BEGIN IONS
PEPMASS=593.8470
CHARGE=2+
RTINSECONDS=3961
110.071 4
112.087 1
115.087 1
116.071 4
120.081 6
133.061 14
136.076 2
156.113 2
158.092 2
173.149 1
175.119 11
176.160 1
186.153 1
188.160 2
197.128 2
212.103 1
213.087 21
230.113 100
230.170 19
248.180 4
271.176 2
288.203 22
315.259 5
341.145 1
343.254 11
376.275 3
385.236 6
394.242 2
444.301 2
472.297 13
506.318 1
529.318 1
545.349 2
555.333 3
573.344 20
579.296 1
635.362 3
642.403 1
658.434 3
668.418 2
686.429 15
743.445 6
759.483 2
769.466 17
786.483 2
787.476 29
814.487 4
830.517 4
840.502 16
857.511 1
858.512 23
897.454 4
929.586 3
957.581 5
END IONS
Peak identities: y1 133.061, y2 230.113, b1 343.254, b2 472.297, b3 573.344, b4 686.429, b5 787.476, b6 858.512, b7 957.581, y2-H2O 212.103, y2-NH3 213.087, b3-H2O 555.333, b4-H2O 668.418, b5-H2O 769.466, b6-H2O 840.502, a1 315.259, a2 444.301, a3 545.349, a4 658.434, a5 759.483, a6 830.517, a7 929.586, int(VP) 197.128, cleaved tag 230.170
Peptide candidates: {"[TMT6plex]-LETLTAVPN": "near certain"}
Modified residues: a TMT 6/10/11-plex tag on the N-terminus
Monoisotopic mass: 1185.6808 Da
Share of listed intensity explained: 76%
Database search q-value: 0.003
From protein: Potassium channel tetramerisation domain containing 12.2 (LOC100696715, A0A669C0Z0)
Location: 28-36
Order not fixed by the main ion series: none

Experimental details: Source organism: Oreochromis niloticus niloticus. Sample conditions: fraction: 10. enzyme=trypsin. The instrument in this experiment was Q Exactive; ions were fragmented by HCD.